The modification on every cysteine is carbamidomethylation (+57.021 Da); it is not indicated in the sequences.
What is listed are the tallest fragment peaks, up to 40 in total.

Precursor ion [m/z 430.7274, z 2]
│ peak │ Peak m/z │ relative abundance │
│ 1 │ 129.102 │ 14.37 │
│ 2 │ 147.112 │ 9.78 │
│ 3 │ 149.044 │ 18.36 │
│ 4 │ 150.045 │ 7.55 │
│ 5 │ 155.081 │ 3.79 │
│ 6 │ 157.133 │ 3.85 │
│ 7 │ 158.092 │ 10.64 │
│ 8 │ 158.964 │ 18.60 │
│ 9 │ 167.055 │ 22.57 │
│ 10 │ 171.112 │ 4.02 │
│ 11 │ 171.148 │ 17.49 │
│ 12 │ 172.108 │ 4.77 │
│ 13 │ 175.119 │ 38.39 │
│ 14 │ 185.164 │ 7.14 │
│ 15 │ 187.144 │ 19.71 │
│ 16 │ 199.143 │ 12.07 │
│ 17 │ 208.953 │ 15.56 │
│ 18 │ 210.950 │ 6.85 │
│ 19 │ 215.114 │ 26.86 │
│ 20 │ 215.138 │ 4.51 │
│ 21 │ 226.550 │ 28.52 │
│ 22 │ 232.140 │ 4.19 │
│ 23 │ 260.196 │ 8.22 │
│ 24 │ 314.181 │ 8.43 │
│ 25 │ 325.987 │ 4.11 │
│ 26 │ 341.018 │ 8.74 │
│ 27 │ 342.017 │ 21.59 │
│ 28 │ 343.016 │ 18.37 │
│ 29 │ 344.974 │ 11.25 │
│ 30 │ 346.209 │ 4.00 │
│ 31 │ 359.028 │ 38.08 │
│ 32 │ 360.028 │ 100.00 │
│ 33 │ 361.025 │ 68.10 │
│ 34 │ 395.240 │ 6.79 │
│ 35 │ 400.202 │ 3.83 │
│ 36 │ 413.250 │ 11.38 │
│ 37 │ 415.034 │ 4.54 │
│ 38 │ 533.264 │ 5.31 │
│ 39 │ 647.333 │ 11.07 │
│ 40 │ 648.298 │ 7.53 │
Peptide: EAVETVGR
Confidence in the match: very likely, 85%
Formula: C35H61N11O14; Intensity explained: 14%; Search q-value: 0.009; Stretches of unproven order: E1-V6
Peaks accounted for: 175.12 -> y1 | 215.11 -> y2-NH3 | 158.09 -> y1-NH3 | 314.18 -> y3-NH3 | 232.14 -> y2

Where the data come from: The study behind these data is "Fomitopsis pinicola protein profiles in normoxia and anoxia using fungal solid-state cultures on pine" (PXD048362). Taxonomy: Fomitopsis pinicola. The enzyme used for digestion was trypsin. Instrument | Orbitrap Exploris 480.